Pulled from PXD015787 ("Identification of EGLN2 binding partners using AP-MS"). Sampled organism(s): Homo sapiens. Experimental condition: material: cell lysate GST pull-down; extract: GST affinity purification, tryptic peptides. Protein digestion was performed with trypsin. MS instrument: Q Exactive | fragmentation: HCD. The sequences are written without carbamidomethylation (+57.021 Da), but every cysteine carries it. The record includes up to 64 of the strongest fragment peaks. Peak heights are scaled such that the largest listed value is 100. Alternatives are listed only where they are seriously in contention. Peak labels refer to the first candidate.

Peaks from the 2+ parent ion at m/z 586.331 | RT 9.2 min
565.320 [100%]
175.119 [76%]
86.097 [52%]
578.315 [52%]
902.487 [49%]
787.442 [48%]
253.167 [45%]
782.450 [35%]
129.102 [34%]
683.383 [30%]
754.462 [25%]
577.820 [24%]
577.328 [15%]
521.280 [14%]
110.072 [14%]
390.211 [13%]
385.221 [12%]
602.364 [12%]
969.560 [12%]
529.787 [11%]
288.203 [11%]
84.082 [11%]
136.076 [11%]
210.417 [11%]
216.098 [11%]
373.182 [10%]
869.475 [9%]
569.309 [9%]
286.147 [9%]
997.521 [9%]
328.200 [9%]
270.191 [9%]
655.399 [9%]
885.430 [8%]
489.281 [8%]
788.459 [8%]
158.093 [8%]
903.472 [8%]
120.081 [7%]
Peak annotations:
y_1 +R: 175.119
y_3 +SQ: 390.211
y_4 +V: 489.281
y_5 +L: 602.364
y_7 +GQ: 787.442
y_9^2 +RD: 529.787
b_2 +LR: 270.191
b_3 +D: 385.221
b_6 +GQL: 683.383
b_7 +V: 782.450
b_8 +S: 869.475
y_1-NH3: 158.093
y_2-NH3: 286.147
y_3-NH3: 373.182
y_8-NH3: 885.430
y_9-NH3^2: 521.280
b_2-NH3: 253.167
a_7: 754.462
prec-H2O^2: 577.328
prec-NH3^2: 577.820
SQ internal: 216.098
imm(L/I): 86.097
Proposed peptide: LRDGQLVSQR
Estimated confidence: high
Mods: none
Elemental formula: C48H86N18O16
Intensity explained: 57%
Cleavages seen: 8 of 9
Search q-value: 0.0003
Protein match: Prolyl hydroxylase EGLN2 (EGLN2, Q96KS0)
Position in protein: 219-228